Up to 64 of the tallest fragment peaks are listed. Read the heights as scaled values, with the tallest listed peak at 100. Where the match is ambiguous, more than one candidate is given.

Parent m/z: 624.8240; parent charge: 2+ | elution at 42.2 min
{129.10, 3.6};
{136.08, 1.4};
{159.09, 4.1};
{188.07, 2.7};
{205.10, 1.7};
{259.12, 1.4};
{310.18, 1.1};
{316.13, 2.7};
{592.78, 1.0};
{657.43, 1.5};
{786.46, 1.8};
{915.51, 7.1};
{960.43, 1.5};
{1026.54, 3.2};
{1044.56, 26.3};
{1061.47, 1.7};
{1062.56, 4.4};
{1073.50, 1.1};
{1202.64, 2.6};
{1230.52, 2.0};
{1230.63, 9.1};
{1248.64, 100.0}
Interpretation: RLKMKEEEW
How sure: 0.99
Other contenders: n/a
Molecular formula: C55H89N15O16S
From protein: Paired amphipathic helix protein Sin3a (SIN3A, Q96ST3)
Measured neutral mass: 1247.633 Da
Stretches of unproven order: R1-K5
Marked peaks:
{129.10, 3.6} = ?;
{136.08, 1.4} = ?;
{159.09, 4.1} = imm W;
{188.07, 2.7} = ?;
{205.10, 1.7} = y1;
{259.12, 1.4} = ?;
{310.18, 1.1} = ?;
{316.13, 2.7} = y2-H2O;
{592.78, 1.0} = ?;
{657.43, 1.5} = b5;
{786.46, 1.8} = b6;
{915.51, 7.1} = b7;
{960.43, 1.5} = ?;
{1026.54, 3.2} = b8-H2O;
{1044.56, 26.3} = b8;
{1061.47, 1.7} = ?;
{1062.56, 4.4} = ?;
{1073.50, 1.1} = ?;
{1202.64, 2.6} = ?;
{1230.52, 2.0} = ?;
{1230.63, 9.1} = ?;
{1248.64, 100.0} = prec

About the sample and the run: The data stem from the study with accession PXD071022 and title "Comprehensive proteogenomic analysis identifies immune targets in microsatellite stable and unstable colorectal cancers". The biological material was derived from Homo sapiens. Conditions of this sample: material: primary tumor tissue (colon); clinical group: colorectal adenocarcinoma; extract: HLA class I peptides (W6/32 immunoprecipitation). The workflow contained no protease digestion step. MS instrument: Orbitrap Ascend.